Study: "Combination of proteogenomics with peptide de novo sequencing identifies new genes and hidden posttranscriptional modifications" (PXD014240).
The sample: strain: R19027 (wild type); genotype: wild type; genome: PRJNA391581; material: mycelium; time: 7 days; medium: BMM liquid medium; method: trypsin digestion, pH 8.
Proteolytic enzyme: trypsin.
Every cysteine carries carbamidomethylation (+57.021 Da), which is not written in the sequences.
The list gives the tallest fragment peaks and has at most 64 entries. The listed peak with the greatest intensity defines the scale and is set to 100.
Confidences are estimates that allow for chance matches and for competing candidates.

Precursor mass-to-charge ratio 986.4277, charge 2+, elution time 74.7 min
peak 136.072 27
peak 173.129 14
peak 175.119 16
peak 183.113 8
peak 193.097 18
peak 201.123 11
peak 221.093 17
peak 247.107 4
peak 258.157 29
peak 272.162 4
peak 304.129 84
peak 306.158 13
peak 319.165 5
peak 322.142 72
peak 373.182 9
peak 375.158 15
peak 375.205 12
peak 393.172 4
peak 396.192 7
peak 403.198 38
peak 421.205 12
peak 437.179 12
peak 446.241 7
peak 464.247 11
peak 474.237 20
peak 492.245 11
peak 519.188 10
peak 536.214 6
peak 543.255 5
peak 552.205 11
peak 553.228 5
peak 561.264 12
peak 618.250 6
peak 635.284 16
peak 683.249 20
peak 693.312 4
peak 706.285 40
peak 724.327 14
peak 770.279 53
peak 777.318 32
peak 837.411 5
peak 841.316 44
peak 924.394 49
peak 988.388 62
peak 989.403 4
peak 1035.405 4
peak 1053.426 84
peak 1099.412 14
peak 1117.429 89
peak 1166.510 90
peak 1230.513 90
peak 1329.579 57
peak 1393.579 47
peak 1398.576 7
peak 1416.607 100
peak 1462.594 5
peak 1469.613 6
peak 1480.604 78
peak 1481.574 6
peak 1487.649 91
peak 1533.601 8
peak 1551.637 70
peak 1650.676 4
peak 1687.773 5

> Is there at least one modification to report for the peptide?
Yes. What should be reported: oxidation on M13.

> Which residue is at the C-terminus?
R = arginine.

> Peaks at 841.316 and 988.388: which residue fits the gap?
The distance between the peaks is 147.072, which fits the residue mass of phenylalanine (F), 147.068.

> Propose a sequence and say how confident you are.
- GYTVASYIEFASM[Oxidation]DDMR, probability 85%
- GYTVASYIEFASMDDM[Oxidation]R, probability 10%
The doubt is over which residue is modified.

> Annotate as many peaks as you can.
173.129 -> int TV-CO, 175.119 -> y1, 183.113 -> int TV-H2O, 193.097 -> a2, 201.123 -> int TV, 221.093 -> b2, 272.162 -> int TVA, 304.129 -> b3-H2O, 306.158 -> y2, 322.142 -> b3, 403.198 -> b4-H2O, 421.205 -> b4, 464.247 -> a5, 474.237 -> b5-H2O, 492.245 -> b5, 519.188 -> y4-NH3, 536.214 -> y4, 561.264 -> b6-H2O, 683.249 -> y5, 706.285 -> y6-CH4SO, 724.327 -> b7-H2O, 770.279 -> y6, 777.318 -> y7-CH4SO, 837.411 -> b8-H2O, 841.316 -> y7, 924.394 -> y8-CH4SO, 988.388 -> y8, 1053.426 -> y9-CH4SO, 1099.412 -> y9-H2O, 1117.429 -> y9, 1166.510 -> y10-CH4SO, 1230.513 -> y10, 1329.579 -> y11-CH4SO, 1393.579 -> y11, 1416.607 -> y12-CH4SO, 1462.594 -> y12-H2O, 1480.604 -> y12, 1487.649 -> y13-CH4SO, 1687.773 -> y15-CH4SO

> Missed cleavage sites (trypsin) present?
No missed sites.

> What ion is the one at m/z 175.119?
Assignment for m/z 175.119: y1, i.e. the last residue (R), charge 1+.